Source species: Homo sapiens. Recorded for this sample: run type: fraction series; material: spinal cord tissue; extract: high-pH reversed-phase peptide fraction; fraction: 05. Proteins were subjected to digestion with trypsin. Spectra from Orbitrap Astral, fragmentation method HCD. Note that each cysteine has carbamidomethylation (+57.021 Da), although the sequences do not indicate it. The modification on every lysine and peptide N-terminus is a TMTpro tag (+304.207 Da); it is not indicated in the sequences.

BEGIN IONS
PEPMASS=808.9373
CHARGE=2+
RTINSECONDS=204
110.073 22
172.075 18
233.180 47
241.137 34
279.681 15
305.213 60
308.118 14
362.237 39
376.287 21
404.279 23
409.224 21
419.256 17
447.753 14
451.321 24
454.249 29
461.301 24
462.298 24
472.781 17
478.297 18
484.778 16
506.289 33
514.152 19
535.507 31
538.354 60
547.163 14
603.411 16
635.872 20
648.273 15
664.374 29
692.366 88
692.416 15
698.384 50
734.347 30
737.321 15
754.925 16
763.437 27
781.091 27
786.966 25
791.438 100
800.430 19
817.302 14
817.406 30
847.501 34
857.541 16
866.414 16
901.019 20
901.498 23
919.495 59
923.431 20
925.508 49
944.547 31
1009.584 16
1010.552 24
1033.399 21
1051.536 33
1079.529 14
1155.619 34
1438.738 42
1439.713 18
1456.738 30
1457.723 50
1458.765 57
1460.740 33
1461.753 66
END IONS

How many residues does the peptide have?
Peptide length = 9 residues.

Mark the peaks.
451.321 y(1)+ +K, 538.354 y(2)+ +S, 698.384 y(3)+ +C, 925.508 y(5)+ +VQ, 362.237 b(1)+ +G, 506.289 b(3)+ +SG, 692.366 b(4)+ +W, 791.438 b(5)+ +V, 919.495 b(6)+ +Q, 1079.529 b(7)+ +C, 454.249 y(5)-H2O++, 478.297 a(3)+, 664.374 a(4)+, 1051.536 a(7)+, 800.430 prec-NH3++, 305.213 intact tag

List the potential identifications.
GSGWVQCSK
Posterior probability: 98%

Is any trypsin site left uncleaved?
No, none.